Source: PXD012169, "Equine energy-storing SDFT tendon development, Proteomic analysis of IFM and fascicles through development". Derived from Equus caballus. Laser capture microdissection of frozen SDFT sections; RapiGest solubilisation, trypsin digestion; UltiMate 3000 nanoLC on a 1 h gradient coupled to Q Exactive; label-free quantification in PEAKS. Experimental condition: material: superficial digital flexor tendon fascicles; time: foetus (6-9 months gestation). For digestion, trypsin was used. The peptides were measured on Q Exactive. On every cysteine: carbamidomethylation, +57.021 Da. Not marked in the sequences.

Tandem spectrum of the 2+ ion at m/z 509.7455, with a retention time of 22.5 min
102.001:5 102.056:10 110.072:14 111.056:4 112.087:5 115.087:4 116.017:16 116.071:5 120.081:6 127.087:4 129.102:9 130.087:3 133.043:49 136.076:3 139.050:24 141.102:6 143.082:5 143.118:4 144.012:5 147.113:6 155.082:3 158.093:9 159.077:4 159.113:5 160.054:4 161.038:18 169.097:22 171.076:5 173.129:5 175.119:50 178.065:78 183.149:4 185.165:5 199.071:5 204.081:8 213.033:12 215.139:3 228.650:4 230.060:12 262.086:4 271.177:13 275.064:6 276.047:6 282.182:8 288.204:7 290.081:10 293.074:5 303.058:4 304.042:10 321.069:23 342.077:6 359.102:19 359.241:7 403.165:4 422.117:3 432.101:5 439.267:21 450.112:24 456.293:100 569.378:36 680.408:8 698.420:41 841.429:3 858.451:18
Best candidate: CCELPALR (0.99)
Calculated mass: 1017.4736 Da; Precursor mass error: +2.8 ppm; Bond coverage: 7 of 7; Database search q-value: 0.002; Protein's organism: Equus caballus; Measured neutral mass: 1017.476 Da; Order not shown by the fragments: none
Peak identities:
175.119 y1
288.204 y2
359.241 y3
456.293 y4
228.650 y4^2+
569.378 y5
698.420 y6
858.451 y7
321.069 b2
450.112 b3
158.093 y1-17
271.177 y2-17
439.267 y4-17
680.408 y6-18
841.429 y7-17
303.058 b2-18
432.101 b3-18
133.043 a1
293.074 a2
422.117 a3
141.102 int(PA-28)
169.097 int(PA)
262.086 int(CE-28)
282.182 int(LPA)
290.081 int(CE)
403.165 int(CEL)
102.056 immonium E
112.087 immonium R-17